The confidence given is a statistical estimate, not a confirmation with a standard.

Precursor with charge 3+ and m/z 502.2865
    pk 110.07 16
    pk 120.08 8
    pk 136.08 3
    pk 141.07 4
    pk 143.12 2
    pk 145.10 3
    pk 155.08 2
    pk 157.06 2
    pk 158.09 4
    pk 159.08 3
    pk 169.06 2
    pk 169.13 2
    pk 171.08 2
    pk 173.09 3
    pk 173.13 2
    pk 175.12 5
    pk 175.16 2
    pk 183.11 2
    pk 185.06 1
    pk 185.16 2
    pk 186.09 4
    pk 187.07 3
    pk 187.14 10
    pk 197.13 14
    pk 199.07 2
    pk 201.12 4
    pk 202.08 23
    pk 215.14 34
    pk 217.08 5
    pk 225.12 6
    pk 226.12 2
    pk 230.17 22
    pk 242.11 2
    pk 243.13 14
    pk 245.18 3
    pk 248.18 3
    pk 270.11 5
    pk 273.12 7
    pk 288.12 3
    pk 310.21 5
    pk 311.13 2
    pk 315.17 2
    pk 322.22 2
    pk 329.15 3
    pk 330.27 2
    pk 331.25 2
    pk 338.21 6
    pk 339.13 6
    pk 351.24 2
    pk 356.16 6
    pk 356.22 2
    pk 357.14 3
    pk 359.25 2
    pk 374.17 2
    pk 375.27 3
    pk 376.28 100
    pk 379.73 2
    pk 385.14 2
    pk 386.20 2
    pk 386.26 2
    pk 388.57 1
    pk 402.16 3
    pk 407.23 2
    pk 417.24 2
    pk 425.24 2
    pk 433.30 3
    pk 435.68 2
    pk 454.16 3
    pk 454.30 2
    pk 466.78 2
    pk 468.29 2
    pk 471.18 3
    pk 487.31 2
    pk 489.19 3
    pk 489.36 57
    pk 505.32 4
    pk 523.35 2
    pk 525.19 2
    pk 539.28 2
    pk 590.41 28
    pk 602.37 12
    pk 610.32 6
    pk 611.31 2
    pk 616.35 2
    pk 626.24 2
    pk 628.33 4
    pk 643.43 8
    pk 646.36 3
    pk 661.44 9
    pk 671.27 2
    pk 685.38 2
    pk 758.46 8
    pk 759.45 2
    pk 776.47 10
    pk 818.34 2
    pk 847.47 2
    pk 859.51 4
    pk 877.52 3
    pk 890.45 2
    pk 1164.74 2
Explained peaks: 376.28 (y1), 489.36 (y2), 245.18 (y2^2), 590.41 (y3), 661.44 (y4), 776.47 (y5), 877.52 (y6), 243.13 (b2), 356.22 (b3), 628.33 (b6), 359.25 (y1-NH3), 643.43 (y4-H2O), 322.22 (y4-H2O^2), 758.46 (y5-H2O), 379.73 (y5-H2O^2), 859.51 (y6-H2O), 225.12 (b2-H2O), 338.21 (b3-H2O), 425.24 (b4-H2O), 539.28 (b5-H2O), 610.32 (b6-H2O), 215.14 (a2), 145.10 (internal AT-CO), 155.08 (internal AT-H2O), 158.09 (internal NA-CO), 159.08 (internal DA-CO), 173.09 (internal AT), 173.13 (internal IS-CO), 183.11 (internal IS-H2O), 186.09 (internal NA), 187.07 (internal DA), 199.07 (internal TD-H2O), 201.12 (internal IS), 217.08 (internal TD), 270.11 (internal ATD-H2O), 273.12 (internal SNA), 288.12 (internal ATD), 315.17 (internal ISN), 374.17 (internal SNAT), 386.20 (internal ISNA), 402.16 (internal NATD), 230.17 (whole tag)
Likeliest peptide: ELISNATDATLK(tmt)
Confidence in the match: 99%
Monoisotopic mass: 1503.8347 Da | Precursor error: +2.0 ppm | Matched intensity: 66% | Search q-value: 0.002 | Observed mass: 1503.838 Da | Order not fixed by the main ion series: E1-L2, S4-A6

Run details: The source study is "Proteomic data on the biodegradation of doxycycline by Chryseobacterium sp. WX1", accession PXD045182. Organism of origin: Chryseobacterium sp. P567. Sample details: strain: WX1; material: cells; time: 24 h; medium: doxycycline degradation medium. Proteolysis: trypsin. How were the spectra acquired? On Orbitrap Exploris 480, using HCD.